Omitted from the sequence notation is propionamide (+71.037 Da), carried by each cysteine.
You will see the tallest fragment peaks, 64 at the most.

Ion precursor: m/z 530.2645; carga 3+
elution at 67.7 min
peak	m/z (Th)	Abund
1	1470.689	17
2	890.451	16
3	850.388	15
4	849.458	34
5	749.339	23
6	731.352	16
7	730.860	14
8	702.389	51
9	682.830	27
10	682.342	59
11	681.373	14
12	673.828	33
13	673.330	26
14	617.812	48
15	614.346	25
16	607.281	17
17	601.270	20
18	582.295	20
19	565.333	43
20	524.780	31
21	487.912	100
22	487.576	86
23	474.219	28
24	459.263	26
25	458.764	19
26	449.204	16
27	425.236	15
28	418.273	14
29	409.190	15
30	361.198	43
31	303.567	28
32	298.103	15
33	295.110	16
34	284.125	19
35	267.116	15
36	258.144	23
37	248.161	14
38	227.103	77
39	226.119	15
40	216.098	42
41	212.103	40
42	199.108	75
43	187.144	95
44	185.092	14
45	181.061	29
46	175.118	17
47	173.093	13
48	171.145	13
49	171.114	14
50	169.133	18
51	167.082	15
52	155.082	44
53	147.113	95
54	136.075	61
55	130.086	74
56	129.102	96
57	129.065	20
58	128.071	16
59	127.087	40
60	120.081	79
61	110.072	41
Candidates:
1. AGPEADAQFHFTGIK, 99%
PTMs: none
Elemental formula: C72H105N19O22
Mass error: +2.2 ppm
Share of listed intensity explained: 49%
Bonds covered: 10 of 14
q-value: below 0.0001
Precursor neutral mass: 1587.772 Da
Order taken from the database: A1-G2, A7-Q8, T12-I14
Ion assignments: 147.11 [y1], 418.27 [y4], 565.33 [y5], 702.39 [y6], 849.46 [y7], 425.24 [y7++], 524.78 [y9++], 582.30 [y10++], 617.81 [y11++], 682.34 [y12++], 730.86 [y13++], 487.58 [y13+++], 129.07 [b2], 226.12 [b3], 129.10 [y1-H2O], 130.09 [y1-NH3], 673.33 [y12-H2O++], 673.83 [y12-NH3++], 284.13 [internal-GPE], 110.07 [immonium H], 120.08 [immonium F], 487.91 [y13+++ iso1]

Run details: The sample under study is from Bos taurus. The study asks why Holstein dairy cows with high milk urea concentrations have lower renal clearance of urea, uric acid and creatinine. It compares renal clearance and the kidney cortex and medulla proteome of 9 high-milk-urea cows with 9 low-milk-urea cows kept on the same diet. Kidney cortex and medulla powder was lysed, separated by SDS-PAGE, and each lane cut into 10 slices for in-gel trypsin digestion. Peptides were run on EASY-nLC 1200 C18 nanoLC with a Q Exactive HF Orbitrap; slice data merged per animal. Digestion enzyme: trypsin. The instrument was Q Exactive HF.